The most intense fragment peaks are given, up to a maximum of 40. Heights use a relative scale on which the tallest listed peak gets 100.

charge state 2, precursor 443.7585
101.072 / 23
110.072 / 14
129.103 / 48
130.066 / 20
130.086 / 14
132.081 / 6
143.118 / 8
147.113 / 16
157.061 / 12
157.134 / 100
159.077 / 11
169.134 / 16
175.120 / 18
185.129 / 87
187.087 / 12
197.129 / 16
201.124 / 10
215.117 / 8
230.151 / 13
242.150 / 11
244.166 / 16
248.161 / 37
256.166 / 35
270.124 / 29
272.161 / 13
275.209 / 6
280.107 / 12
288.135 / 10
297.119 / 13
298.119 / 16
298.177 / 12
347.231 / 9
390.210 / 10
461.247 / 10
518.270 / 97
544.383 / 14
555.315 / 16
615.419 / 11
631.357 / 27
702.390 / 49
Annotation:
- a2, 157.134
- internal TG, 159.077
- y1, 175.120
- b2, 185.129
- y2-NH3, 215.117
- internal AIG, 242.150
- b3, 256.166
- y4, 390.210
- y5, 461.247
- y6, 518.270
- y7, 631.357
- y8, 702.390
Call: ALAIGATGGR - confident
Mods: none; Monoisotopic mass: 885.5032 Da; Precursor mass error: -0.9 ppm; Intensity explained: 51%; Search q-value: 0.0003; Protein's organism: Neurospora crassa

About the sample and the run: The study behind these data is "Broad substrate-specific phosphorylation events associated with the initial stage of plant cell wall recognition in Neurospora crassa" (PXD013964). The sample material stems from Neurospora crassa. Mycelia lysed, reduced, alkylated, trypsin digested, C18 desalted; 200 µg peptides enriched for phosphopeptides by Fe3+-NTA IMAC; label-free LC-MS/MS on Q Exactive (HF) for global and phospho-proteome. Recorded for this sample: strain: FGSC 2489; genotype: wild type; medium: Vogel's salts, pre-grown on 2% sucrose; treatment: cellobiose; dose: 0.5%; time: 2 minute. Proteins were proteolysed with trypsin.